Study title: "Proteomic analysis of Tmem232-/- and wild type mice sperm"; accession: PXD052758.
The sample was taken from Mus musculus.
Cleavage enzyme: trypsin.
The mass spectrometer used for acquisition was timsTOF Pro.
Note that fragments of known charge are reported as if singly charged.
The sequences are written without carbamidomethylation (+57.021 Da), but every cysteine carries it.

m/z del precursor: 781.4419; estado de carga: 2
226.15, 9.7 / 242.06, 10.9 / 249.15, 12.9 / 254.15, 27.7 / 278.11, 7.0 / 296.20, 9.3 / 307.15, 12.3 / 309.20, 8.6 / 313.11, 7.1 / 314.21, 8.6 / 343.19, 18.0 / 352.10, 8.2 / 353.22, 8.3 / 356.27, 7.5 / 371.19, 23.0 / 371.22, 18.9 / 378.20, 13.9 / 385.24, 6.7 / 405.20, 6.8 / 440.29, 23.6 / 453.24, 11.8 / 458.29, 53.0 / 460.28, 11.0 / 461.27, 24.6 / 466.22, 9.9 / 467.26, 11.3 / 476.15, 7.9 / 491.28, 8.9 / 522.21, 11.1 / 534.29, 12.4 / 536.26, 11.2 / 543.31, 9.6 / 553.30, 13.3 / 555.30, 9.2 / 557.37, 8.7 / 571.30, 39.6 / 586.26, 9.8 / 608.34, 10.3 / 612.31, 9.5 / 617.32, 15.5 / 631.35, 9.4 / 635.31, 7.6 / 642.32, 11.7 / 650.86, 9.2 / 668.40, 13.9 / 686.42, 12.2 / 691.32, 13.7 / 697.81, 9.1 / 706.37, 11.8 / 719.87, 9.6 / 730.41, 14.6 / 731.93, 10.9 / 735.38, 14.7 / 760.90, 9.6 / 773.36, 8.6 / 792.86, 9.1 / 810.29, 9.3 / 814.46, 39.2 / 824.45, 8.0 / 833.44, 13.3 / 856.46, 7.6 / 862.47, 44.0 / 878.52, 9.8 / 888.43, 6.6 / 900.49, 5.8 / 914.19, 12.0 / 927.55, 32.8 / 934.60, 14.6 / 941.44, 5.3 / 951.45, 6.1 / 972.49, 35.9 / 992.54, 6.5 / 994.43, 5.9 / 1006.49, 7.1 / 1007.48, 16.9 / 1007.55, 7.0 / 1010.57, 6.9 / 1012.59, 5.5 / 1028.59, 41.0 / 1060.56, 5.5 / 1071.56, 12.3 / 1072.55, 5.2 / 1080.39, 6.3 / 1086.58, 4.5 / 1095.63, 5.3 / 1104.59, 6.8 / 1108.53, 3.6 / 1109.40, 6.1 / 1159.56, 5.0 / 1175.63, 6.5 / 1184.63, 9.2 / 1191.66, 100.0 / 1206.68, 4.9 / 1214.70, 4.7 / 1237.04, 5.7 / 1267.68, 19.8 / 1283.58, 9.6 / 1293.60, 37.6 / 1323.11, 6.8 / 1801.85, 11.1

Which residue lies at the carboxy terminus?
It is leucine or isoleucine (L/I).

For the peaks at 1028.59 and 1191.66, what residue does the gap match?
Peak-to-peak difference 163.07; matches tyrosine (Y), residue mass 163.06.

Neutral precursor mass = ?
1560.869 Da, which is the difference m/z − 1.00728 multiplied by 2.

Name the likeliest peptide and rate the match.
GTLVYTLQEVKPTL (secure, 99%)

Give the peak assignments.
y10 = 1191.66, y4 = 458.29, y9 = 1028.59, y7 = 814.46, y8 = 927.55, b3-H2O = 254.15, y4-H2O = 440.29, int. TLQ = 343.19, b6-H2O = 617.32, b7-H2O = 730.41, y6-H2O = 668.40, int. YTL = 378.20, b5 = 534.29, y6 = 686.42, b11-NH3^2 = 608.34, int. TLV-H2O = 296.20, y5 = 557.37, int. TLV = 314.21, b4-H2O = 353.22, y9-H2O = 1010.57, b10 = 1104.59, b11-H2O = 1214.70, b10-H2O = 1086.58

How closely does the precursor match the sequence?
The m/z should be 781.4454 in theory, so the error is -4.5 ppm.

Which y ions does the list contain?
y4, y5, y6, y7, y8, y9 and y10.

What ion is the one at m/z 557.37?
Assignment for m/z 557.37: y5, i.e. the last 5 residues (VKPTL), charge 1+.